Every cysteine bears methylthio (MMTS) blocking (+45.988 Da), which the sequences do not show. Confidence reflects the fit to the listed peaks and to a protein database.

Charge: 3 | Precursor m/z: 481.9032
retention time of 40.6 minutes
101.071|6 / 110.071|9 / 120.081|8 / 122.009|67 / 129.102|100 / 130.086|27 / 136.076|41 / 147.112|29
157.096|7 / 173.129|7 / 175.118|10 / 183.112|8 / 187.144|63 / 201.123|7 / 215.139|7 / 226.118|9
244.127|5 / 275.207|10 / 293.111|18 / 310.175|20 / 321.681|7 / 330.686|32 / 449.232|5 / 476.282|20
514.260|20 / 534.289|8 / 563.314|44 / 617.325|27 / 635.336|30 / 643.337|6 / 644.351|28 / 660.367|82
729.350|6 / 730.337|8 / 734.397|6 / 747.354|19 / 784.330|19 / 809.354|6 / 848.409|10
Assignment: KLYETCPSSNKK
Estimated probability: 0.99
Alternative assignments: none
Elemental formula: C61H102N16O20S2
Calculated monoisotopic mass: 1442.6898 Da
Mass error: -1.4 ppm
Matched intensity: 63%
Cleavages seen: 7 of 11
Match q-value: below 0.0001
Neutral mass: 1442.688 Da
Peaks accounted for: {"129.102": "y1-H2O", "130.086": "y1-NH3", "136.076": "immonium Y", "147.112": "y1", "275.207": "y2", "293.111": "internal YE", "321.681": "y6-H2O²⁺", "330.686": "y6²⁺", "476.282": "y4", "514.260": "internal PSSNK", "534.289": "b4", "563.314": "y5", "617.325": "b5-H2O", "635.336": "b5", "643.337": "y6-NH3", "660.367": "y6", "784.330": "b6", "809.354": "y7"}

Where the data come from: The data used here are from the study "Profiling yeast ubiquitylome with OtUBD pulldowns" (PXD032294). The sample was prepared from Saccharomyces cerevisiae. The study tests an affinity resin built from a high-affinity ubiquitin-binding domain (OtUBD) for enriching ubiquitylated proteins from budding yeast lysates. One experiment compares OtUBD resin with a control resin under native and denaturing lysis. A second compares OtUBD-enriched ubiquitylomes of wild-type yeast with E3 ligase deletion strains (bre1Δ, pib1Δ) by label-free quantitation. Digest: trypsin. The data come from Q Exactive.